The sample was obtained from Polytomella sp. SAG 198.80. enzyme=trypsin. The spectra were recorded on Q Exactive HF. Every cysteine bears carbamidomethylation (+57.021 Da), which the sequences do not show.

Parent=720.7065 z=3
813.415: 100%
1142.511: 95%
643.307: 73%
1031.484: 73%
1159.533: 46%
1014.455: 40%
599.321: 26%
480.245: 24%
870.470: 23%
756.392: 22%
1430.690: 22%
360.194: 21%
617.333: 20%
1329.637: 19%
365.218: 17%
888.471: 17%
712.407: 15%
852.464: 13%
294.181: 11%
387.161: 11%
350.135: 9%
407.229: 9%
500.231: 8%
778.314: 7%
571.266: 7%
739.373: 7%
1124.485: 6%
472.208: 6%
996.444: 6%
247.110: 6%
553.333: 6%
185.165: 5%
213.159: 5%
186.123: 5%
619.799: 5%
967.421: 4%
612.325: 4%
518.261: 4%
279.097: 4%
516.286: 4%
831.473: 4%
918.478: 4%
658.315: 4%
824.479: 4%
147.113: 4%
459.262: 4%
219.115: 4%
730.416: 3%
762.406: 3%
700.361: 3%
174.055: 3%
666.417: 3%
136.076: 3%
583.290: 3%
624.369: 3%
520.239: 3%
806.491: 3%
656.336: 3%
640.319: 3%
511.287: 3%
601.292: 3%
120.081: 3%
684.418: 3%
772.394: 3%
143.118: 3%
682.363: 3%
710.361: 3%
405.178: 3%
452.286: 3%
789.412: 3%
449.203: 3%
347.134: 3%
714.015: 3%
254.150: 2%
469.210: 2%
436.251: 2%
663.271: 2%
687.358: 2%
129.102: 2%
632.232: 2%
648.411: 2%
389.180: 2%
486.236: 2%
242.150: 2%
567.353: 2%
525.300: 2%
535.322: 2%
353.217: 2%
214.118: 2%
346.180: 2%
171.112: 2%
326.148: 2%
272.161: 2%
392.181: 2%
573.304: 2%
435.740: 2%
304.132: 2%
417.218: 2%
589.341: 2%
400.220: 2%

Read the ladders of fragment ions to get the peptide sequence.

Taking the precursor at m/z 720.7065 with its charge of 3+, we get a neutral mass of 2159.098 Da.

The y series is read from the C-terminus and starts from water plus a proton (19.018):
y1 147.113: +128.095 = K
y2 294.181: +147.068 = F
y3 365.218: +71.037 = A
y4 480.245: +115.027 = D
y5 643.307: +163.062 = Y
y6 756.392: +113.085 = L/I
y7 813.415: +57.023 = G
y? 1031.484: +218.069 = a gap, perhaps A + M(+15.99), or M + S
y? 1159.533: +128.049 = Q
y? 1329.637: +170.104 = a gap, perhaps A + V, or G + L/I
y? 1430.690: +101.053 = T
From the last y ion to the intact peptide (MH+): 729.41 = a gap, not read here

The b-ion series, read from the N-terminus, with a start of 1.007 (one proton):
b2 213.159: +212.152 = a gap, perhaps L/I + V
b3 360.194: +147.035 = M(+15.99)
b4 459.262: +99.068 = V
b5 516.286: +57.024 = G
b6 617.333: +101.047 = T
b7 730.416: +113.083 = L/I

These singly charged ions give only part of the sequence: <212.152>M[Oxidation]VGTLT<170.104>Q<218.069>GLYDAFK. Leu and Ile weigh the same, so both are written L.

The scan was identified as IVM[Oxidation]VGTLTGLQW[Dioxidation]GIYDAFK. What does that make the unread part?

Gap 212.152 -> IV (212.152)
Gap 170.104 -> GL (170.106)
Gap 218.069 -> W[Dioxidation] (218.069)
Total: 2159.097 Da calculated, 2159.098 Da from the precursor.

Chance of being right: 0.90
Marked peaks:
immonium F	120.08
y1-H2O	129.10
immonium Y	136.08
internal-GL-CO	143.12
y1	147.11
internal-GL	171.11
a2	185.17
b2	213.16
internal-VM[Oxidation]-CO	219.12
internal-LQ	242.15
internal-VM[Oxidation]	247.11
internal-GTL-H2O	254.15
internal-GTL	272.16
internal-YD	279.10
y2	294.18
internal-M[Oxidation]VG	304.13
internal-VM[Oxidation]V	346.18
internal-QW[Dioxidation]	347.13
internal-YDA	350.14
b3	360.19
y3	365.22
internal-W[Dioxidation]GI	389.18
internal-IYD	392.18
internal-TGLQ	400.22
internal-M[Oxidation]VGT	405.18
internal-GIYD	449.20
b5-CH4SO	452.29
b4	459.26
y4	480.25
b5	516.29
b6-CH4SO	553.33
y9-H2O²⁺	571.27
a6	589.34
b6-H2O	599.32
b6	617.33
y5	643.31
b7-CH4SO	666.42
b7-H2O	712.41
b7	730.42
y6	756.39
y13²⁺	772.39
y7	813.42
b9-H2O	870.47
y8-NH3	1014.46
y8	1031.48
y9-NH3	1142.51
y9	1159.53
y11	1329.64
y12	1430.69